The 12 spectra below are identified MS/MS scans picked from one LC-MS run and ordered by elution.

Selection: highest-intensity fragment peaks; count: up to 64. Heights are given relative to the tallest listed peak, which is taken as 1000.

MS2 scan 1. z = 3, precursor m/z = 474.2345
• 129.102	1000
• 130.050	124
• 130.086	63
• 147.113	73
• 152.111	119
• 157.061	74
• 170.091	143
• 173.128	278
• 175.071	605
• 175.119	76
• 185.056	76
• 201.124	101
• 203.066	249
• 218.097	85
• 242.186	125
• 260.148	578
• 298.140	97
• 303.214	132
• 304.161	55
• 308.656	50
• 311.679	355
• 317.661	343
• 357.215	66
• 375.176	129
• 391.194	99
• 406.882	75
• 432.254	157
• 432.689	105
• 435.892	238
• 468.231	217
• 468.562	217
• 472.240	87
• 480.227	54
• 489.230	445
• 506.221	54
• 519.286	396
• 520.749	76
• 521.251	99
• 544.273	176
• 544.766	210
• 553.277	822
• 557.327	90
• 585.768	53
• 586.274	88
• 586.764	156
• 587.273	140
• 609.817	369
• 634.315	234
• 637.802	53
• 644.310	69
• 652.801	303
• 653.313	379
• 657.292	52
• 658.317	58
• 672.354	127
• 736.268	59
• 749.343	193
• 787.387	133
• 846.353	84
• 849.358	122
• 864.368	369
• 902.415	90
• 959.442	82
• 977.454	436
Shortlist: {"DSIKLDDDSERK": 0.99}
Mods: none
Molecular formula: C57H97N17O25
Fragment assignments: 129.102 (y1-H2O), 553.277 (y9++), 175.071 (a2), 260.148 (y4++), 489.230 (y8++), 977.454 (y8), 519.286 (y4), 864.368 (y7), 609.817 (y10++), 317.661 (y5++), 173.128 (internal-SI-CO), 203.066 (b2), 435.892 (y11+++), 634.315 (y5), 468.562 (p-NH3+++), 468.231 (p-H2O+++), 544.766 (y9-NH3++), 749.343 (y6), 544.273 (y9-H2O++), 432.254 (y3), 787.387 (b7), 303.214 (y2), 375.176 (y6++), 672.354 (b6), 242.186 (internal-IK), 152.111 (y2++), 432.689 (y7++), 201.124 (internal-SI), 298.140 (b3-H2O), 557.327 (b5), 902.415 (b8), 472.240 (internal-KLDD), 846.353 (y7-H2O), 959.442 (y8-H2O), 185.056 (b2-H2O), 406.882 (y10+++), 147.113 (y1), 357.215 (internal-KLD), 130.086 (y1-NH3), 480.227 (y8-H2O++), 637.802 (b11++), 308.656 (y5-H2O++)

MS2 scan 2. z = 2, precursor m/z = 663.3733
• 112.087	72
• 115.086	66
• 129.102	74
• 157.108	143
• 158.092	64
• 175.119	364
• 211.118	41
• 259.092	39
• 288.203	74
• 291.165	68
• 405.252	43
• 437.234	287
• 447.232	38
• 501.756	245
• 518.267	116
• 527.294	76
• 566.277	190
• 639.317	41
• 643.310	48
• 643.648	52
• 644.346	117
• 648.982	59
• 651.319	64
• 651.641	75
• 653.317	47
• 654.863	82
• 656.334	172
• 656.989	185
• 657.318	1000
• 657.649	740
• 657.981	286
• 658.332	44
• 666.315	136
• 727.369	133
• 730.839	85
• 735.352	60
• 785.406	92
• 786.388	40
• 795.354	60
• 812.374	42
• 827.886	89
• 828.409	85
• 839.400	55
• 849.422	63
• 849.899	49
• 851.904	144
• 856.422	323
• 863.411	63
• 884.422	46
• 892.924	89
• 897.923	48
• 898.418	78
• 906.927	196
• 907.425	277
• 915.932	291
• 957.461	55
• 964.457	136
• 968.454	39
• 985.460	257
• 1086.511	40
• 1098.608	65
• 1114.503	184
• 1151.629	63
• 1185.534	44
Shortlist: {"ARNANNGNLLLR": 0.90}
Mods: none
Molecular formula: C54H96N22O17
Fragment assignments: 175.119 (y1), 157.108 (y1-H2O), 654.863 (p-NH3++), 288.203 (y2), 112.087 (immonium R-NH3), 1098.608 (y10), 158.092 (y1-NH3), 1151.629 (b11), 795.354 (b8-NH3), 812.374 (b8), 211.118 (b2-NH3)
Likely also present: RQLEEAEEEAQRANASR (3+), giving 447.232 (y4), 518.267 (y5), 527.294 (b4), 656.334 (b5), 727.369 (b6), 856.422 (b7), 985.460 (b8), 1114.503 (b9), 1185.534 (b10)

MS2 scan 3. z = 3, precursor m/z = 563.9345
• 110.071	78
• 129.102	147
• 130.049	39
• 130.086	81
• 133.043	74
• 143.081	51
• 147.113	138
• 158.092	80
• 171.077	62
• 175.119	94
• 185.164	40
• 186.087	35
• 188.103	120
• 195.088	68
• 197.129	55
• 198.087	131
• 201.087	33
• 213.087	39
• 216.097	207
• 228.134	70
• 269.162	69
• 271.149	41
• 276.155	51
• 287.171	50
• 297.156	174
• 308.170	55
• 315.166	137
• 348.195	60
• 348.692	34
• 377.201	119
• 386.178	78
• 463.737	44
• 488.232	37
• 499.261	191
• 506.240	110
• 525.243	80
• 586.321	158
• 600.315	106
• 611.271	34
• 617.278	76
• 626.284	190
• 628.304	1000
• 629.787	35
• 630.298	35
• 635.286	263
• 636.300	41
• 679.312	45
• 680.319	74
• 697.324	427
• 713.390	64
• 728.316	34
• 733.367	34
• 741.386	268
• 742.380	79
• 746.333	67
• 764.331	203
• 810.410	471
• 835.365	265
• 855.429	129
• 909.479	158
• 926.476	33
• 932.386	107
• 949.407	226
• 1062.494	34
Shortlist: {"NRDLEINAEEETEK": 0.99}
Mods: none
Molecular formula: C68H112N20O30
Fragment assignments: 628.304 (b5), 741.386 (b6), 835.365 (y7), 635.286 (y5), 949.407 (y8), 764.331 (y6), 499.261 (b4), 129.102 (y1-H2O), 147.113 (y1), 855.429 (b7), 377.201 (y3), 506.240 (y4), 932.386 (y8-NH3), 130.086 (y1-NH3), 158.092 (internal-NA-CO), 386.178 (b3), 617.278 (y5-H2O), 228.134 (internal-IN), 713.390 (a6), 276.155 (y2), 463.737 (b8++), 271.149 (b2), 488.232 (y4-H2O), 186.087 (internal-NA), 1062.494 (y9), 611.271 (b5-NH3), 926.476 (b8), 201.087 (internal-AE)

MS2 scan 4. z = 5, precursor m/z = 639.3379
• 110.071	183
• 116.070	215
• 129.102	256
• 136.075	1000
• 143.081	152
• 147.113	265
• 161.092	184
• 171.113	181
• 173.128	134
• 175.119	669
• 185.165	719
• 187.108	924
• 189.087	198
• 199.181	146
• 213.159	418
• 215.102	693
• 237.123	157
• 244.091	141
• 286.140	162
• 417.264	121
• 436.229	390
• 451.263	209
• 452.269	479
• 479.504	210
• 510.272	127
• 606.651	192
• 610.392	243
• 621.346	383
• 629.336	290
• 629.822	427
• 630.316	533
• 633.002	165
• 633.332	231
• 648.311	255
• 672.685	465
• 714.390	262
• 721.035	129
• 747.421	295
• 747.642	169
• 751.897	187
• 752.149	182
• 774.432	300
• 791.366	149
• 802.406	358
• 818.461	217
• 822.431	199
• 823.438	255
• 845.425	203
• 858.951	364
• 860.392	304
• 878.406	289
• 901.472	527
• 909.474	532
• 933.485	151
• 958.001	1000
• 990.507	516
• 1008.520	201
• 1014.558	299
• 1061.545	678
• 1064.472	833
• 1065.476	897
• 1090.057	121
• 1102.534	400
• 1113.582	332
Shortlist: {"STSQRIEVLYTPTAMIRPEPAHPREGQK": 0.90}
Mods: none
Molecular formula: C138H226N42O43S
Fragment assignments: 136.075 (immonium Y), 958.001 (y17++), 909.474 (y16++), 901.472 (b8), 672.685 (y18+++), 858.951 (y15++), 802.406 (b7), 1014.558 (b9), 147.113 (y1), 714.390 (y6), 129.102 (y1-H2O), 823.438 (y14++), 1008.520 (y18++), 189.087 (b2), 606.651 (y16+++), 161.092 (a2), 110.071 (immonium H), 510.272 (y9++), 1090.057 (y19++)
Likely also present: DVAGDASESALLK (2+), giving 215.102 (b2), 286.140 (b3), 747.421 (y7), 818.461 (y8), 933.485 (y9), 990.507 (y10), 1061.545 (y11)

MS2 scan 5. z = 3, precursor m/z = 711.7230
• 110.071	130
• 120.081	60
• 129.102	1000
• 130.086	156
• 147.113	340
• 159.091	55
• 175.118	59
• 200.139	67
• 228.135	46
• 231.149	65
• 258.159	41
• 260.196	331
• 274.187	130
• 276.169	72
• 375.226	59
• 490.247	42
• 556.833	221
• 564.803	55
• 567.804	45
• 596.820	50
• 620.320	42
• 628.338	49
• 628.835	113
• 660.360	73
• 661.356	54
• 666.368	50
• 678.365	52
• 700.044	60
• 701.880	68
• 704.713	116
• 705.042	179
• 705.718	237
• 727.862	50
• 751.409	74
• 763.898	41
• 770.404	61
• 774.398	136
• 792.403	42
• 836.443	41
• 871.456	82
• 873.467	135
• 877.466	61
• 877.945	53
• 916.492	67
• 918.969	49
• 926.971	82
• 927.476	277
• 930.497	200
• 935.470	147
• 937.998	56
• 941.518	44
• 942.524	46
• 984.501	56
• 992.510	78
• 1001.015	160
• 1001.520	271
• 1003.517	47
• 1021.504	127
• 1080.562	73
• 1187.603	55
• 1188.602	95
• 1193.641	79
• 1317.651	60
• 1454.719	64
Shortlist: {"QILEREHDLVLPMREVR": 0.90}
Mods: none
Molecular formula: C92H157N29O27S
Fragment assignments: 705.718 (p-H2O+++), 556.833 (y9++), 930.497 (b15++), 110.071 (immonium H), 274.187 (y2), 1021.504 (b8), 751.409 (b6-H2O), 770.404 (y6-NH3), 175.118 (y1), 937.998 (y15-NH3++), 567.804 (b9++)

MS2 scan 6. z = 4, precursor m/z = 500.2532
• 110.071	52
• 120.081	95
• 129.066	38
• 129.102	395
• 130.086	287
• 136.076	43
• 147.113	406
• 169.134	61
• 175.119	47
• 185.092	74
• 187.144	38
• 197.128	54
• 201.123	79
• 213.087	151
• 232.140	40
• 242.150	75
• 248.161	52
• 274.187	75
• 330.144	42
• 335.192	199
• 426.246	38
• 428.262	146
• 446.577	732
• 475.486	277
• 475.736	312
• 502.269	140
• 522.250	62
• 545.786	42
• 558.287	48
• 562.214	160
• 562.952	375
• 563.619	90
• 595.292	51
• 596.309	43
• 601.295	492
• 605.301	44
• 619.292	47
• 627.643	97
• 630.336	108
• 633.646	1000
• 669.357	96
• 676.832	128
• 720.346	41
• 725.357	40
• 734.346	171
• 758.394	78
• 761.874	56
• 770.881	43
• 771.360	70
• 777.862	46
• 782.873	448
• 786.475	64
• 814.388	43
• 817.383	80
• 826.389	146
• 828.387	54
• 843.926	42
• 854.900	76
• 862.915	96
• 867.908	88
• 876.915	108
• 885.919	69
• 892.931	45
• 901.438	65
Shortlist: {"VPDFSDYRRAEVLDSTK": 0.90}
Mods: none
Molecular formula: C87H136N24O30
Fragment assignments: 633.646 (y16+++), 446.577 (y11+++), 601.295 (y15+++), 147.113 (y1), 129.102 (y1-H2O), 562.952 (y14+++), 475.736 (y16++++ isotope), 130.086 (y1-NH3), 475.486 (y16++++), 335.192 (y3), 562.214 (internal-PDFSD), 213.087 (internal-PD), 669.357 (y11++), 120.081 (immonium F), 185.092 (internal-PD-CO), 901.438 (y15++), 169.134 (a2), 761.874 (y13-NH3++), 197.128 (b2), 248.161 (y2), 595.292 (b10-H2O++), 892.931 (y15-NH3++), 136.076 (immonium Y), 843.926 (y14++)

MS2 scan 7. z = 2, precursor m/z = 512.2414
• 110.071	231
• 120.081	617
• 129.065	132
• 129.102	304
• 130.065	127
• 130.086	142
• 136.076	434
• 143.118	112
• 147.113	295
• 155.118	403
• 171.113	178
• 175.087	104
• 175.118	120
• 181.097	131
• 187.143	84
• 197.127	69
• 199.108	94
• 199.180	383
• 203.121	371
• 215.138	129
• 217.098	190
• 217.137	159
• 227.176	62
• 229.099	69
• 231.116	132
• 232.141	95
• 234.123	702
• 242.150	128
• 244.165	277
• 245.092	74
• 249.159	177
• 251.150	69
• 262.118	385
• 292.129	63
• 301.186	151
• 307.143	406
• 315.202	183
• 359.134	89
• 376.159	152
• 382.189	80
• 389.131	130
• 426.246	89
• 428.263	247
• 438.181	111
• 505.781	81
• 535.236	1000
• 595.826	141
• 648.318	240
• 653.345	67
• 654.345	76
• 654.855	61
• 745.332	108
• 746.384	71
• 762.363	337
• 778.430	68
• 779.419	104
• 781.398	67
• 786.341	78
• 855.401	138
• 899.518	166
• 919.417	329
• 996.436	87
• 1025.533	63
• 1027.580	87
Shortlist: {"NFNLPMC[Carbamidomethyl]K": 0.99}
Mods: carbamidomethylation on C7
Molecular formula: C44H70N12O12S2
Fragment assignments: 535.236 (y4), 234.123 (a2), 120.081 (immonium F), 307.143 (y2), 262.118 (b2), 762.363 (y6), 129.102 (y1-H2O), 147.113 (y1), 648.318 (y5), 376.159 (b3), 130.086 (y1-NH3), 389.131 (internal-PMC[Carbamidomethyl]), 438.181 (y3), 745.332 (y6-NH3), 359.134 (b3-NH3), 245.092 (b2-NH3)

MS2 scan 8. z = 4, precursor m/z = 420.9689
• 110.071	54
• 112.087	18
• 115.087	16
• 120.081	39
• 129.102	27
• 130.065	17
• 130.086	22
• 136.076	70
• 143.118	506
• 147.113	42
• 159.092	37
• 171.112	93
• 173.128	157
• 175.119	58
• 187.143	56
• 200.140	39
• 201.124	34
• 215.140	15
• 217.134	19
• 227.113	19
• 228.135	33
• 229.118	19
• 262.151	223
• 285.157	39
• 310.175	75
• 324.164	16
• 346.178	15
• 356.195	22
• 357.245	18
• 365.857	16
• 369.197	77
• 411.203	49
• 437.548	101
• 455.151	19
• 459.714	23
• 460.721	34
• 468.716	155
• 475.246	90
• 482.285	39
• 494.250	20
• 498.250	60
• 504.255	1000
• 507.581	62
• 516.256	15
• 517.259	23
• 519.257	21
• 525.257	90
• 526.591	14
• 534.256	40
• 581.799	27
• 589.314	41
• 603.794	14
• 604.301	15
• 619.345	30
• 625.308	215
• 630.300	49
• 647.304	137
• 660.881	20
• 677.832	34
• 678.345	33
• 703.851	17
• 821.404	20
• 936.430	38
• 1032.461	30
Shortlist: {"NLGAYIIDSDHLGHR": 0.90}
Mods: none
Molecular formula: C73H113N23O23
Fragment assignments: 468.716 (y8++), 525.257 (y9++), 369.197 (y3), 310.175 (y5++), 136.076 (immonium Y), 175.119 (y1), 110.071 (immonium H), 411.203 (y7++), 200.140 (a2), 482.285 (y4), 285.157 (b3), 936.430 (y8), 228.135 (b2), 619.345 (y5), 581.799 (y10++), 459.714 (y8-H2O++), 356.195 (b4), 519.257 (b5), 821.404 (y7), 455.151 (internal-DSDH), 112.087 (immonium R-NH3), 516.256 (y9-H2O++)

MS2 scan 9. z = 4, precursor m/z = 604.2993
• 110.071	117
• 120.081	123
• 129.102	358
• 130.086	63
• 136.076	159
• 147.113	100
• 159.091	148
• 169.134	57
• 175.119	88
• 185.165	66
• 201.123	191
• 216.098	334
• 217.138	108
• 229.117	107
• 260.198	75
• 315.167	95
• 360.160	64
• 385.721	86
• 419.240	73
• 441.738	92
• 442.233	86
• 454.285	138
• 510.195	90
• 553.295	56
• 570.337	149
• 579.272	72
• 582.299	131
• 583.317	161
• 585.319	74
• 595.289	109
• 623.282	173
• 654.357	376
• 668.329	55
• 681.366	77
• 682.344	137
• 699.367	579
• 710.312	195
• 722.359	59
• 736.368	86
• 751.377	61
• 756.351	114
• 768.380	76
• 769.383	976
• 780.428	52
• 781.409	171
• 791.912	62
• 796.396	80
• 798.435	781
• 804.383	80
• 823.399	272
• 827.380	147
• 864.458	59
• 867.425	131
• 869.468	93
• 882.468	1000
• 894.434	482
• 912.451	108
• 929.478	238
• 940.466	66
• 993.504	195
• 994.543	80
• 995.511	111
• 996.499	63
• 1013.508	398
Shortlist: {"LDDGHLNNSLGSPVQADVYFPR": 0.90}
Mods: none
Molecular formula: C106H160N30O35
Fragment assignments: 201.123 (a2), 136.076 (immonium Y), 582.299 (y4), 867.425 (y7), 120.081 (immonium F), 110.071 (immonium H), 995.511 (y8), 229.117 (b2), 175.119 (y1), 796.396 (y6), 681.366 (y5), 419.240 (y3), 668.329 (y12++)

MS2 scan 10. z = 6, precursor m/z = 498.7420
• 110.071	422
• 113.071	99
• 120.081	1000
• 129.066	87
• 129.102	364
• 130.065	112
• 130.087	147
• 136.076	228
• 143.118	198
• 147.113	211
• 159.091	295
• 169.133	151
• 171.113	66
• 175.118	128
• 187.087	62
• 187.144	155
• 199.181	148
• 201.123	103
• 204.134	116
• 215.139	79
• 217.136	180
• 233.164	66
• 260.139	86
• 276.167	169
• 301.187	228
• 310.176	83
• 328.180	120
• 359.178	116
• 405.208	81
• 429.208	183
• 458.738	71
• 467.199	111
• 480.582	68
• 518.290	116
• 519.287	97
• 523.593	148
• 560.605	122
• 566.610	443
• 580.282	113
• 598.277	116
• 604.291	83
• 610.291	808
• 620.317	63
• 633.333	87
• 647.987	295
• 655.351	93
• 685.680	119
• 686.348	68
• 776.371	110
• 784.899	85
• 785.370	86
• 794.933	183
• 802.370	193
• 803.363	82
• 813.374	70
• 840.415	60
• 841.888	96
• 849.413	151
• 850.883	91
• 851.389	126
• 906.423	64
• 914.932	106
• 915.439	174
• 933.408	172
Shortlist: {"FQHQGFGMLLMEEAERIAREEHGSGK": 0.90}
Mods: none
Molecular formula: C128H199N39O40S2
Fragment assignments: 120.081 (immonium F), 610.291 (y16+++), 566.610 (y15+++), 110.071 (immonium H), 129.102 (y1-H2O), 647.987 (y17+++), 147.113 (y1), 802.370 (b7), 915.439 (y16++ isotope), 933.408 (b8), 849.413 (y15++), 523.593 (y14+++), 130.087 (y1-NH3), 685.680 (y18+++), 204.134 (y2), 598.277 (b5), 580.282 (b10++), 467.199 (b8++), 776.371 (y14-NH3++), 914.932 (y16++), 784.899 (y14++), 480.582 (y13+++), 906.423 (y16-NH3++), 840.415 (y15-H2O++)

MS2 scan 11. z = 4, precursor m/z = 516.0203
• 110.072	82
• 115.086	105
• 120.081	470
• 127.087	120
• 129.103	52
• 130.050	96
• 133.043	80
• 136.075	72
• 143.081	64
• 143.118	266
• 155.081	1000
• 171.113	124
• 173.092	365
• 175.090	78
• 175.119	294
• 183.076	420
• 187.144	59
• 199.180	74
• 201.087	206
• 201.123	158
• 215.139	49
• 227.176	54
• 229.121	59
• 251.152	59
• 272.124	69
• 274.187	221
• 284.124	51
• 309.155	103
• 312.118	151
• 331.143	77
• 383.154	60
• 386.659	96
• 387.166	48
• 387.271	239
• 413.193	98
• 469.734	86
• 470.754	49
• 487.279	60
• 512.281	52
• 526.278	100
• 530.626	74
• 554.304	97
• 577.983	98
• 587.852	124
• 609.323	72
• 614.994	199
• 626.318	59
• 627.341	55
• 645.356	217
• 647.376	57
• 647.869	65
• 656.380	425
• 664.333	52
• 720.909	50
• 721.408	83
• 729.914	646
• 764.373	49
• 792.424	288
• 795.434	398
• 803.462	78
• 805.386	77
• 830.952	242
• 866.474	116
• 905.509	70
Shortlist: {"EAEAAMFHRLLFEELVR": 0.99}
Mods: none
Molecular formula: C93H145N25O26S
Fragment assignments: 729.914 (y11++), 120.081 (immonium F), 656.380 (y10++), 183.076 (b2-H2O), 795.434 (y12++), 173.092 (a2), 175.119 (y1), 792.424 (y6), 830.952 (y13++), 387.271 (y3), 274.187 (y2), 645.356 (y5), 201.087 (b2), 312.118 (b3-H2O), 587.852 (y9++), 866.474 (y14++), 115.086 (internal-AA-CO), 577.983 (y14+++), 554.304 (y13+++), 721.408 (y11-NH3++), 110.072 (immonium H), 530.626 (y12+++), 199.180 (internal-LL-CO), 905.509 (y7), 272.124 (internal-AEA), 647.869 (y10-NH3++), 143.081 (internal-AA), 383.154 (b4-H2O), 626.318 (b11-H2O++), 647.376 (y10-H2O++), 627.341 (y5-H2O), 227.176 (internal-LL), 720.909 (y11-H2O++), 764.373 (b13-H2O++)

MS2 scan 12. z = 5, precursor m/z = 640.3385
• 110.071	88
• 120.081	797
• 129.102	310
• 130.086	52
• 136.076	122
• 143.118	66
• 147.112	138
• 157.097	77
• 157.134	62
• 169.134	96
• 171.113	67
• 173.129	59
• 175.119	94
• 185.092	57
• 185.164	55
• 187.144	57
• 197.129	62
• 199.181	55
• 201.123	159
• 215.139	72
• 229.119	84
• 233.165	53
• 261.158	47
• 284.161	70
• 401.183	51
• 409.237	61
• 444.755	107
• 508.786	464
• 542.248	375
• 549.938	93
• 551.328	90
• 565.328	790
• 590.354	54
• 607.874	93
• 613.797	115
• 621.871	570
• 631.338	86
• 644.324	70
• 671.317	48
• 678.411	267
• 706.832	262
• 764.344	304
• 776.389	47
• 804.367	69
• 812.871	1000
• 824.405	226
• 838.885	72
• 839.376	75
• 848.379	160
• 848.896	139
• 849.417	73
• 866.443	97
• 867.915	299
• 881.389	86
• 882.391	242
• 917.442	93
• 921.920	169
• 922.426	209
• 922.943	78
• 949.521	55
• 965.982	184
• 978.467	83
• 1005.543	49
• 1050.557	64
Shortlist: {"RLEPAHLAQLLLFAPDADEEQRYQAFR": 0.90}
Mods: none
Molecular formula: C144H221N41O42
Fragment assignments: 812.871 (y13++), 120.081 (immonium F), 565.328 (b10++), 621.871 (b11++), 508.786 (b9++), 542.248 (y13+++), 764.344 (y12++), 678.411 (b12++), 706.832 (y11++), 922.426 (y15++ isotope), 921.920 (y15++), 848.379 (y14++), 136.076 (immonium Y), 613.797 (y9++), 444.755 (b8++), 175.119 (y1), 110.071 (immonium H), 978.467 (y16++), 839.376 (y14-H2O++), 804.367 (y13-NH3++), 409.237 (b7++), 233.165 (internal-LF-CO), 671.317 (y10++), 261.158 (internal-LF)

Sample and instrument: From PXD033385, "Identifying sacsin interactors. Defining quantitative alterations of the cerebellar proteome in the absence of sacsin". Organisms in this study: Homo sapiens and Mus musculus. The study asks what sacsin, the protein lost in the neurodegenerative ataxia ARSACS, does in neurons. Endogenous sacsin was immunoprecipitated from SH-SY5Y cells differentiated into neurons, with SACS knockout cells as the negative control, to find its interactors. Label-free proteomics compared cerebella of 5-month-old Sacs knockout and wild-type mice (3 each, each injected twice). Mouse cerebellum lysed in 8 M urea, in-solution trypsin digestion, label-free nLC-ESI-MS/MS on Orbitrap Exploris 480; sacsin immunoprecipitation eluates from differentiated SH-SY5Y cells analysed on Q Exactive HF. Sample conditions: strain: C57BL/6; material: cerebellum; genotype: wild type; extract: whole tissue lysate (8 M urea); method: Orbitrap Exploris 480. The digestion used trypsin. Peptide fragmentation: HCD.